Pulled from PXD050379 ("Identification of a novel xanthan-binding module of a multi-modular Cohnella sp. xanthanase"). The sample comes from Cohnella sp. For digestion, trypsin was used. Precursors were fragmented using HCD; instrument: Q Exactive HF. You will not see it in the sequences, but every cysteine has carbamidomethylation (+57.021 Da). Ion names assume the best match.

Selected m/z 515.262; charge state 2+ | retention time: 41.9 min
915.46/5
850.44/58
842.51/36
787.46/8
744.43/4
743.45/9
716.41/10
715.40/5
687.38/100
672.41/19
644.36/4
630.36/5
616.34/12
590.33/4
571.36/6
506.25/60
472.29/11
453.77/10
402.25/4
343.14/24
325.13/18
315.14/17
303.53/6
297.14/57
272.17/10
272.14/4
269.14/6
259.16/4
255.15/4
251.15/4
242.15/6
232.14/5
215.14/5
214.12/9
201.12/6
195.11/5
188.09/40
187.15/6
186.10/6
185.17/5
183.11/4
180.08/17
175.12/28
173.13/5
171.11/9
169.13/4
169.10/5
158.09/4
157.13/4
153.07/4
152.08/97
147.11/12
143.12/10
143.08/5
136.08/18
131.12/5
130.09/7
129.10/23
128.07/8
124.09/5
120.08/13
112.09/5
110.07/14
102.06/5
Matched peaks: y(1) +R 175.12; y(3) +LN 402.25; y(5) +DI 630.36; y(6) +G 687.38; y(7) +Y 850.44; b(1) +[+42.0106]-H 180.08; b(2) +Y 343.14; y(1)-NH3 158.09; y(2)-NH3 272.14; b(2)-H2O 325.13; a(1) 152.08; a(2) 315.14; precursor-H2O(2+) 506.25; imm. H 110.07; imm. R-NH3 112.09; imm. Y 136.08
Sequence: [+42.0106]-HYGDILNR, probability 0.85
PTMs: acetylation on the N-terminus
Chemical formula: C45H68N14O14
Share of listed intensity explained: 51%
Bonds covered: 5 of 7
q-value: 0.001